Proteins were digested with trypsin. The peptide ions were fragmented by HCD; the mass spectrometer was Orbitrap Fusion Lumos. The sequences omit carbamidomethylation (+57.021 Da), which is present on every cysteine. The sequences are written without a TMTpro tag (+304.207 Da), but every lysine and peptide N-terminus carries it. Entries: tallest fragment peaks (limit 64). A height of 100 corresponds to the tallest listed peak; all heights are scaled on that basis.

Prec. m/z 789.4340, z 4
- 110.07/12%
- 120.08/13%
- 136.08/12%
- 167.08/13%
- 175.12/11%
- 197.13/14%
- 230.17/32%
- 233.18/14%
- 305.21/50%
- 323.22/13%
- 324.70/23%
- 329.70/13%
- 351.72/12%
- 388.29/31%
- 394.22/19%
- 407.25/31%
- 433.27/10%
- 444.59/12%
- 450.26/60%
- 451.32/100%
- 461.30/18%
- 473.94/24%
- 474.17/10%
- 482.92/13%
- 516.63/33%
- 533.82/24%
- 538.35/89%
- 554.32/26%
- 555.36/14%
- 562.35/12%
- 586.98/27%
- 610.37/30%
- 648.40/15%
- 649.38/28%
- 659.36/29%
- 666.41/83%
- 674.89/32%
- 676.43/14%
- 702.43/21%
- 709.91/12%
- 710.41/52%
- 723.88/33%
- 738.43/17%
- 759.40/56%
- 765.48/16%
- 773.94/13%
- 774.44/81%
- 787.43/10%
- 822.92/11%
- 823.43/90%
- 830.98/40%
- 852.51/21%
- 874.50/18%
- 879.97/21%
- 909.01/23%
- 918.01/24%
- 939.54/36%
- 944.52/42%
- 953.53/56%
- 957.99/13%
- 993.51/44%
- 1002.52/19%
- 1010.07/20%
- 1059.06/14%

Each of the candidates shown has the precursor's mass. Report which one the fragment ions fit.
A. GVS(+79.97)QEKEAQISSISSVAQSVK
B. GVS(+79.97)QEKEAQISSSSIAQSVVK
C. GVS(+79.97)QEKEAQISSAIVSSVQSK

C
Number of matched b and y ions: 8 for A, 7 for B and 14 for C.

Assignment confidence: 0.99
Peak identities: 305.21 whole tag | 324.70 y3-H2O²⁺ | 451.32 y1 | 461.30 b2 | 538.35 y2 | 562.35 internal EK | 610.37 b6-H3PO4²⁺ | 648.40 y3-H2O | 649.38 y3-NH3 | 659.36 b6²⁺ | 666.41 y3 | 674.89 b7-H3PO4²⁺ | 710.41 b8-H3PO4²⁺ | 723.88 b7²⁺ | 759.40 b8²⁺ | 765.48 y4 | 774.44 b9-H3PO4²⁺ | 787.43 b5-H3PO4 | 823.43 b9²⁺ | 830.98 b10-H3PO4²⁺ | 852.51 y5 | 874.50 b11-H3PO4²⁺ | 879.97 b10²⁺ | 918.01 b12-H3PO4²⁺ | 939.54 y6 | 953.53 b13-H3PO4²⁺ | 957.99 b12-H2O²⁺ | 993.51 b13-H2O²⁺ | 1002.52 b13²⁺ | 1010.07 b14-H3PO4²⁺ | 1059.06 b14²⁺